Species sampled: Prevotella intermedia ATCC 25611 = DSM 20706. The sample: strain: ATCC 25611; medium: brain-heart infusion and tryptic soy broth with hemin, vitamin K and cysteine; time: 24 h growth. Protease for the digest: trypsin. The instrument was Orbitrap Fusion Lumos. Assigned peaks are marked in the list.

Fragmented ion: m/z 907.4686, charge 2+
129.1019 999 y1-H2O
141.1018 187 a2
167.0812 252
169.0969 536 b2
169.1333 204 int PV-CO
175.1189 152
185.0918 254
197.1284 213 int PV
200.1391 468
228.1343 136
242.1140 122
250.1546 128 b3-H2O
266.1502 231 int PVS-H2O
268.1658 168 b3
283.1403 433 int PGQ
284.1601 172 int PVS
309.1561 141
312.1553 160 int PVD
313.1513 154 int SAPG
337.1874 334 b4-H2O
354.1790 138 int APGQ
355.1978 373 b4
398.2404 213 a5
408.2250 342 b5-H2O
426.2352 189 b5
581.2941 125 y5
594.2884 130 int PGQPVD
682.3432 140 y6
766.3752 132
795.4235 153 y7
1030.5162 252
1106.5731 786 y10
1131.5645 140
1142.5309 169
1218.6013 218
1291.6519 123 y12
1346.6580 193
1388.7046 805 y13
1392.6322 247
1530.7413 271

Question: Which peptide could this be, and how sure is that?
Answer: APVSAPGQPVDLTYAAEK
Match probability: 0.99
Next best: none

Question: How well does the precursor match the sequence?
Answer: By calculation the m/z is 907.4702, which means an error of -1.7 ppm.

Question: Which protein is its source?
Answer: Deoxyribonuclease HsdR (CTM58_00670, A0A2M8TS53), residues 32 to 49; it is shared, with other genes numbering 8.

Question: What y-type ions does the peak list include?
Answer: y5, y6, y7, y10, y12 and y13.

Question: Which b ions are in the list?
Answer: b2, b3, b4 and b5.